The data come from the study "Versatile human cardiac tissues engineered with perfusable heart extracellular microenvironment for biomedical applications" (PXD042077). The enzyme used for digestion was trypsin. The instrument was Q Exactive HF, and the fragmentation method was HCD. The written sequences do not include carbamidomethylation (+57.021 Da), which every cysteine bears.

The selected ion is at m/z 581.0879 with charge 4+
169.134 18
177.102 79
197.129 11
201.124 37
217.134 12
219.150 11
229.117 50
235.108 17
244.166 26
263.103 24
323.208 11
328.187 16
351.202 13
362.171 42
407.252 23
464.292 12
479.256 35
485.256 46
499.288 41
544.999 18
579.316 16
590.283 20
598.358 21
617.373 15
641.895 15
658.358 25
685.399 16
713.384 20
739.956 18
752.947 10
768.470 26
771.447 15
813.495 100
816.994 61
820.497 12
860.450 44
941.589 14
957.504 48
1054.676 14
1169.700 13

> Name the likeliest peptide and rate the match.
{"VEVFDVPGPVLDLKPVVTNRK": "near certain"}

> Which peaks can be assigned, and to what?
169.134 VP-CO internal, 197.129 VP internal, 201.124 a_2, 229.117 b_2, 235.108 FD-CO internal, 263.103 FD internal, 328.187 b_3, 351.202 VPGP internal, 362.171 VFD internal, 407.252 y_7^2+, 499.288 y_18^4+, 544.999 y_15^3+, 579.316 PGPVLD internal, 590.283 b_5, 617.373 y_5, 641.895 y_11^2+, 739.956 y_13^2+, 768.470 y_14^2+, 813.495 y_7, 816.994 y_15^2+, 941.589 y_8, 1054.676 y_9, 1169.700 y_10